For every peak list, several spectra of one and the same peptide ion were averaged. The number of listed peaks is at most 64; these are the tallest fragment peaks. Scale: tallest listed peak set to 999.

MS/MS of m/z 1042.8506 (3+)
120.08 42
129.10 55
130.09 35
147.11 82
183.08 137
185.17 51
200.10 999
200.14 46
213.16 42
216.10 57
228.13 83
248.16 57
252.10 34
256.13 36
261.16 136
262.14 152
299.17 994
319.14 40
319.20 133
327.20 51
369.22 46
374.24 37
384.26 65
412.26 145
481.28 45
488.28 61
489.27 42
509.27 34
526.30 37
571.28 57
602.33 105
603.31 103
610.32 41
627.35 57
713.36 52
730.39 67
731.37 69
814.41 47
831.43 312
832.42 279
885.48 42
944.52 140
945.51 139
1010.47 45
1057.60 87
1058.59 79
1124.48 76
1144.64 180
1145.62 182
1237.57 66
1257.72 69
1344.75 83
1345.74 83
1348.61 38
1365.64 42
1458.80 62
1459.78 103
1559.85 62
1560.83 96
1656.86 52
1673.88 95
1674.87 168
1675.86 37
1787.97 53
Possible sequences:
  TATLK(+43.01)QAGATSSAVGFNIQLNDC(+57.02)DTTVATK, probability 85%
  (+43.01)-TATLKQAGATSSAVGFNIQLNDC(+57.02)DTTVATK, probability 5%
Modifications: carbamylation on K5 and carbamidomethylation on C23
Elemental formula: C130H216N38O49S
Intensity explained: 14%
Bond coverage: 8 of 29
Residues the ladder does not order: T1-A9, T10-I18, D22-V27
Marked peaks, taking the likeliest candidate: 945.51 b19^2 | 319.20 y3 | 147.11 y1 | 1124.48 y10 | 731.37 y13-17^2 | 1237.57 y11 | 248.16 y2 | 129.10 y1-18 | 369.22 b4-18 | 1010.47 y9 | 120.08 imm. F | 1365.64 y12 | 885.48 b9 | 1348.61 y12-17 | 256.13 b3-18 | 130.09 y1-17

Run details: The sample material stems from Escherichia coli. The fragmentation method was HCD.